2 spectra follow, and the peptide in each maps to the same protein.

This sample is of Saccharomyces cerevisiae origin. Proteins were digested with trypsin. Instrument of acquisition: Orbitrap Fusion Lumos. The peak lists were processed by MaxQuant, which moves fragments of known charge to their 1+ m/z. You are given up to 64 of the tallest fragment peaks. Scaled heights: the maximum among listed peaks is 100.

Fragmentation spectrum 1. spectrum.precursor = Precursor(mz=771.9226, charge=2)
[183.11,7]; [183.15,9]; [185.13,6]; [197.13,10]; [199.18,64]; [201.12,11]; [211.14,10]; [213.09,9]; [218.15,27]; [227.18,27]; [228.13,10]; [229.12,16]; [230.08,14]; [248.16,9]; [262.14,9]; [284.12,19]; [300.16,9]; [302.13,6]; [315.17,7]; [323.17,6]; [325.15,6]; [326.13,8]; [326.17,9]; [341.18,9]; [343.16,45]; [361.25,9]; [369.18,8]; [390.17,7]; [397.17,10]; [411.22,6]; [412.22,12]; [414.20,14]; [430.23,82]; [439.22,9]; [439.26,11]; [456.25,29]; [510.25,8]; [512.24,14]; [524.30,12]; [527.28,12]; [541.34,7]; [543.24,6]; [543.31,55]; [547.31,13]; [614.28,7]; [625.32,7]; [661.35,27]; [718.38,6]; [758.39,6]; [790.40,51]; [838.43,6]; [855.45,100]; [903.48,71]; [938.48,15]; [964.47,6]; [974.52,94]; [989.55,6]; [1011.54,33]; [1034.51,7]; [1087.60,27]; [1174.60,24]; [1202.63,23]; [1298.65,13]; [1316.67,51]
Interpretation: LLNDLALENGEITK
ID confidence: almost certain, 99%
Assigned peaks:
internal LA: 185.13
a2: 199.18
internal DL-CO: 201.12
b2: 227.18
internal LN: 228.13
internal DL: 229.12
internal ND: 230.08
y2: 248.16
internal DLA: 300.16
internal LND: 343.16
y3: 361.25
internal NDLA: 414.20
b4-NH3: 439.22
b4: 456.25
y5: 547.31
y6: 661.35
y7: 790.40
y8: 903.48
y9: 974.52
y10: 1087.60
y11: 1202.63
y12-H2O: 1298.65
y12: 1316.67

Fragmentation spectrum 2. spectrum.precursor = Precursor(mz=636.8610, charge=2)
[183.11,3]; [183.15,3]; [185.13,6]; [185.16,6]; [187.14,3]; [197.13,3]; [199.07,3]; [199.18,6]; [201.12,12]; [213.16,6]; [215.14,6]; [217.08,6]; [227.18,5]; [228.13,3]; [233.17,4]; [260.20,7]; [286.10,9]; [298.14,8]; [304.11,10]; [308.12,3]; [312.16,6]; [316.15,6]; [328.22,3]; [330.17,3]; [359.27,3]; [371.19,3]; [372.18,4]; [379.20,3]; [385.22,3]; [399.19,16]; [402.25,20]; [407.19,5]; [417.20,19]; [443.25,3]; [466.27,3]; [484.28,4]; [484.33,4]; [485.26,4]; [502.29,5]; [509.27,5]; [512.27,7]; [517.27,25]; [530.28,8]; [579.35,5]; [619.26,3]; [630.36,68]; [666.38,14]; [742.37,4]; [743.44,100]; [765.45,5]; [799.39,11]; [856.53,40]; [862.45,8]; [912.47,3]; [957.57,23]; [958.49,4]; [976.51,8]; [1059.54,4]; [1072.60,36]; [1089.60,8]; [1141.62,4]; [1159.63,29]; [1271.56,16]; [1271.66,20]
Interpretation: LSDTLIIDQVR
ID confidence: almost certain, 99%
Assigned peaks:
b2-H2O: 183.11
internal TL-CO: 187.14
internal TL-H2O: 197.13
internal DT-H2O: 199.07
internal LI-CO: 199.18
b2: 201.12
internal TL: 215.14
internal DT: 217.08
internal LI: 227.18
internal QV: 228.13
internal SDT-H2O: 286.10
b3-H2O: 298.14
internal SDT: 304.11
internal DTL-H2O: 312.16
b3: 316.15
internal TLI: 328.22
internal DTL: 330.17
y3-NH3: 385.22
b4-H2O: 399.19
y3: 402.25
b4: 417.20
internal DTLI: 443.25
a5: 502.29
b5-H2O: 512.27
y4: 517.27
b5: 530.28
y5: 630.36
y6: 743.44
y7: 856.53
y8: 957.57
y9: 1072.60
y10-H2O: 1141.62
y10: 1159.63

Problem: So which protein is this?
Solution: Mediator of RNA polymerase II transcription subunit 5 (NUT1, P53114).

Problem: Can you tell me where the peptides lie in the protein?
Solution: LSDTLIIDQVR (148-158), LLNDLALENGEITK (1097-1110).

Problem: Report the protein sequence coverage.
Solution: The peptides cover 25 of the 1132 residues, i.e. 2%.